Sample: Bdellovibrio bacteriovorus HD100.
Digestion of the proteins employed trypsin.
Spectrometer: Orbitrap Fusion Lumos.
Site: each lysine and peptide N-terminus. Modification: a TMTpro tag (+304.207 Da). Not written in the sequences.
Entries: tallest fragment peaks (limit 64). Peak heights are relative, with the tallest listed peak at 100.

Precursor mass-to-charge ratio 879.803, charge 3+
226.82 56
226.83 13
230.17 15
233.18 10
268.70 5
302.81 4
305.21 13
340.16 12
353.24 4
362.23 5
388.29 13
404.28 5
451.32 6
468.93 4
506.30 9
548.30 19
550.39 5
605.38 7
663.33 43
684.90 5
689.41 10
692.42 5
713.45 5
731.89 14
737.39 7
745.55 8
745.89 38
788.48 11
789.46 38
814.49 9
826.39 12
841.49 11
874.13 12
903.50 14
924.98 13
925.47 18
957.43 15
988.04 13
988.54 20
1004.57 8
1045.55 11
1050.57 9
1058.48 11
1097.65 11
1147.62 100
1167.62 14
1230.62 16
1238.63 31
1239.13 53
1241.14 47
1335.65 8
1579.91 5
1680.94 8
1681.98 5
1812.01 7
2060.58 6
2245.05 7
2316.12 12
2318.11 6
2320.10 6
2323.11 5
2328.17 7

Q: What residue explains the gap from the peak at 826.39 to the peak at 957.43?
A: With a residue mass of 131.04, methionine (M) matches the gap of 131.04.

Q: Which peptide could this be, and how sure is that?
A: GADDYMTKPFNPSVFIAR
Probability correct: 99%
Other contenders: n/a

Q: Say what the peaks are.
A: 305.21 intact tag; 362.23 b1; 506.30 y4; 548.30 b3; 663.33 b4; 745.89 b8(2+); 789.46 y7; 826.39 b5; 874.13 parent-NH3(3+); 903.50 y8; 924.98 b11(2+); 925.47 b11(2+) isotope; 957.43 b6; 988.04 y14(2+); 988.54 y14(2+) isotope; 1045.55 y15(2+); 1050.57 y9; 1058.48 b7; 1147.62 y10; 1579.91 y11; 1812.01 y13